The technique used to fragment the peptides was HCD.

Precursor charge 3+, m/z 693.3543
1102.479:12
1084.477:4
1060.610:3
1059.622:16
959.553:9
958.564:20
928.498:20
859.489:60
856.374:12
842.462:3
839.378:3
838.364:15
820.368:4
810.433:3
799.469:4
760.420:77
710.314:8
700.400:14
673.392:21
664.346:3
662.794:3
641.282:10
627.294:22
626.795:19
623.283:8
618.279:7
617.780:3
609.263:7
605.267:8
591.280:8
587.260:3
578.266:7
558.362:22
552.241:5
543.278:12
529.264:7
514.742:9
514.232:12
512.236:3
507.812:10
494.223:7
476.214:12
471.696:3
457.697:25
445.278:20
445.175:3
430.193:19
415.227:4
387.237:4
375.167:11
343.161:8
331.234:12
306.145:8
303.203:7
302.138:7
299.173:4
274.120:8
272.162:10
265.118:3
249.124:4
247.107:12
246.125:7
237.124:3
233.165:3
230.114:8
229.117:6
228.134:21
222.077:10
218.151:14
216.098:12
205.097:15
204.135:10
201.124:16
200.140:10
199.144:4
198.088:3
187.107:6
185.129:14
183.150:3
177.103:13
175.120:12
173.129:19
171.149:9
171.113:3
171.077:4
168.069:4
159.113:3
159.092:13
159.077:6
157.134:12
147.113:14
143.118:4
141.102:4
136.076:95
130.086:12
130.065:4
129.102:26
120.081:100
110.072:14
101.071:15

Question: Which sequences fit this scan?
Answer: FGTSTFSQYTVVSDINLAK
Chance of being right: 99%

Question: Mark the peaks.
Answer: y1 at 147.113, y2 at 218.151, y3 at 331.234, y4 at 445.278, y5 at 558.362, y6 at 673.392, y7 at 760.420, y8 at 859.489, y9 at 958.564, b2 at 205.097, b3 at 306.145, b5 at 494.223, b8 at 856.374, y1-18 at 129.102, y1-17 at 130.086, y2-18 at 200.140, y2-17 at 201.124, y8-17 at 842.462, b4-18 at 375.167, b5-18 at 476.214, b6-18 at 623.283, b7-18 at 710.314, b8-18 at 838.364, b10-18 at 1102.479, a2 at 177.103, int(LA-28) at 157.134, int(GT) at 159.077, int(VS-28) at 159.113, int(VV-28) at 171.149, int(LA) at 185.129, int(VS) at 187.107, int(SQ-18) at 198.088, int(VV) at 199.144, int(SQ) at 216.098, int(IN) at 228.134, int(DI) at 229.117, int(YT-28) at 237.124, int(YT-18) at 247.107, int(TF) at 249.124, int(YT) at 265.118, int(NLA) at 299.173, int(DIN) at 343.161, int(SDIN) at 430.193, imm. Q at 101.071, imm. F at 120.081, imm. Y at 136.076

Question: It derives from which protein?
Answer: All-trans-retinol dehydrogenase [NAD(+)] ADH4 (ADH4, P08319), residues 147 to 165.